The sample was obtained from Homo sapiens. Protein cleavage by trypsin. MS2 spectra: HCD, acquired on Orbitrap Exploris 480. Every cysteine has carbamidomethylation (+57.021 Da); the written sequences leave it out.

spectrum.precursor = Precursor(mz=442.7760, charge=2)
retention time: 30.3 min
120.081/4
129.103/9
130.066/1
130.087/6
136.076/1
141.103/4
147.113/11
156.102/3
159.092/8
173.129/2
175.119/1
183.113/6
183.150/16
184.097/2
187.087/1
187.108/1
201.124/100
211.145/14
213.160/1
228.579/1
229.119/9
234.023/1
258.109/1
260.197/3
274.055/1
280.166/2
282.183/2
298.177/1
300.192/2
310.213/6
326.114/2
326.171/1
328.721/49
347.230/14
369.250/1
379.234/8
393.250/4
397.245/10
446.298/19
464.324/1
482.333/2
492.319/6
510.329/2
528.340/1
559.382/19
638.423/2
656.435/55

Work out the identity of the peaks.
y1 +K (147.113) | y2 +I (260.197) | y3 +S (347.230) | y4 +V (446.298) | y5 +L (559.382) | y6 +P (656.435) | y6 2+ (328.721) | b2 +DL (229.119) | b3 +P (326.171) | y1-H2O (129.103) | y1-NH3 (130.087) | y6-H2O (638.423) | a2 (201.124) | a3 (298.177) | internal LP-CO (183.150) | internal VS (187.108) | internal LP (211.145) | internal LV (213.160) | internal LVS-H2O (282.183) | internal LVS (300.192) | internal PLV (310.213) | internal PLVS (397.245) | internal PLVSI (510.329)

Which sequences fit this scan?
DLPLVSIK
ID confidence: 99%
Also possible: -

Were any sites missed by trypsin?
Count: 0.

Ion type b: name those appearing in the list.
b2 and b3.